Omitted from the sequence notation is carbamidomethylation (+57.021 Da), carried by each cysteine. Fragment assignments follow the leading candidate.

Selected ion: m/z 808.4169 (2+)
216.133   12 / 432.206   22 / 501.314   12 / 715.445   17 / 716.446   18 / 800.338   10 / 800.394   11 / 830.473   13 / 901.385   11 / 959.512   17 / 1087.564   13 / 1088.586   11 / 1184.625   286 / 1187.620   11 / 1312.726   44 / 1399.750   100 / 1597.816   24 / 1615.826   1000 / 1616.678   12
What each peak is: b4 (432.206), y4 (501.314), y6 (715.445), y7 (830.473), b8 (901.385), y8 (959.512), y9 (1087.564), y10 (1184.625), y11 (1312.726), y12 (1399.750), parent (1615.826)
Rank 1: SESKPQEDTLQVVR, probability 99%
Chemical formula: C67H114N20O26 | Calculated monoisotopic mass: 1614.8213 Da | Precursor error: -1.3 ppm | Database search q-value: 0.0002 | Organism: Mus musculus | Order taken from the database: S1-E2, T9-L10, Q11-R14

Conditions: The sample was obtained from Mus musculus. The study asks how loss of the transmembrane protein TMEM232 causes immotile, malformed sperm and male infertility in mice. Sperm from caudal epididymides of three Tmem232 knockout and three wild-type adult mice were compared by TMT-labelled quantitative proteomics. Experimental condition: material: sperm from caudal epididymis; time: 8 weeks old; multiplexed genotypes: Tmem232 knockout and wild type. Protease used: trypsin. The data come from timsTOF Pro. The software merged each recognised isotope cluster into one peak at charge 1.